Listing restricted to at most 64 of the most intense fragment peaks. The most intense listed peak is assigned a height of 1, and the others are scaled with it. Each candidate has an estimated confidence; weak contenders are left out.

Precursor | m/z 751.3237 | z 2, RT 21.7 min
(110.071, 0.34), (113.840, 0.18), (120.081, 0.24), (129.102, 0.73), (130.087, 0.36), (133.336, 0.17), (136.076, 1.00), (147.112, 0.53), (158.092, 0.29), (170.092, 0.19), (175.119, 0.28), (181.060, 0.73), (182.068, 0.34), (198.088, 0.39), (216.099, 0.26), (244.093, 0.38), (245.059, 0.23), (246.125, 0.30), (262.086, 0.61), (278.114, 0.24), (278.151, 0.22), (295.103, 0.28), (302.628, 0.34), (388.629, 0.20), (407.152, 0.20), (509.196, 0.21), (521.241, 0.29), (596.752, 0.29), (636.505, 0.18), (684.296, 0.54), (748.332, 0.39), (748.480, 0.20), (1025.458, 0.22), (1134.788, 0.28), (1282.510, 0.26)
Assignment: NM(+15.99)NTNNIYNEMK [firm, 99%]
Precursor mass error: -0.6 ppm
Matched intensity: 45%
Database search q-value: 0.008
Protein match: Uncharacterized protein (PF3D7_0706500, C0H4L6)
Protein positions: 572-583
Species: Plasmodium falciparum
Neutral mass: 1500.633 Da
Order not fixed by the main ion series: N1-M2, N3-T4, N5-I7, N9-E10
Fragment assignments: 129.10: y1-H2O, 130.09: y1-NH3, 136.08: imm(Y), 147.11: y1, 198.09: b2-CH4SO, 245.06: b2-NH3, 262.09: b2, 278.15: y2, 407.15: int YNE, 521.24: y4, 684.30: y5, 1025.46: y8

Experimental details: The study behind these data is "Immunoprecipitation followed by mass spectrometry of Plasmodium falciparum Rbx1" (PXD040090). Sample from Plasmodium falciparum 3D7. Experimental condition: genotype: episomal PfRbx1-myc expression; treatment: Myc-Trap immunoprecipitation; extract: anti-Myc immunoprecipitate eluate. Proteins were cut into peptides with trypsin. The instrument was Q Exactive HF, and the fragmentation method was HCD.